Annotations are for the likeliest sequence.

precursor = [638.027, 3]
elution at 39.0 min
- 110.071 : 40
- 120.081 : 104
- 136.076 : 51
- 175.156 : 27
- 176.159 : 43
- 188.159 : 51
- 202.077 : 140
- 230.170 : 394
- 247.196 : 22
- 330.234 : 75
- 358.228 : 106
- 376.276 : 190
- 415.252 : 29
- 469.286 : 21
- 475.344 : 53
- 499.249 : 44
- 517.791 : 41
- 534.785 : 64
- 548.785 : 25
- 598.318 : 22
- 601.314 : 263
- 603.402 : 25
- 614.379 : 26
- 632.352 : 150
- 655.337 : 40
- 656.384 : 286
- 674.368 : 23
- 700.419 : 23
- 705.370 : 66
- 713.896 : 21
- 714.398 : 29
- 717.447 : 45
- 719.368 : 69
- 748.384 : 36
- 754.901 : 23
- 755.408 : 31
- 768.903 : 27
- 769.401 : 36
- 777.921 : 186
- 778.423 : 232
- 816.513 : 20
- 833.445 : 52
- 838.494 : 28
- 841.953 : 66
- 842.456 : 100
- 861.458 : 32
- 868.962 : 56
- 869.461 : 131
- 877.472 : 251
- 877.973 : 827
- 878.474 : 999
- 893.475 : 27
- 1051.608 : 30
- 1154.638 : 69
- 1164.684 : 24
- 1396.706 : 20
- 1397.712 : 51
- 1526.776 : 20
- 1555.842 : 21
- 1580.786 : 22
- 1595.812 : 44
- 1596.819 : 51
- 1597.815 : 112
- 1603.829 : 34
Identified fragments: -
Rank 1: no confident match

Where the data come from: Sample origin: Chryseobacterium sp. P567. Sample conditions: strain: WX1; material: cells; time: 24 h; medium: doxycycline degradation medium. Proteins were proteolysed with trypsin. Instrument: Orbitrap Exploris 480 (fragmentation by HCD).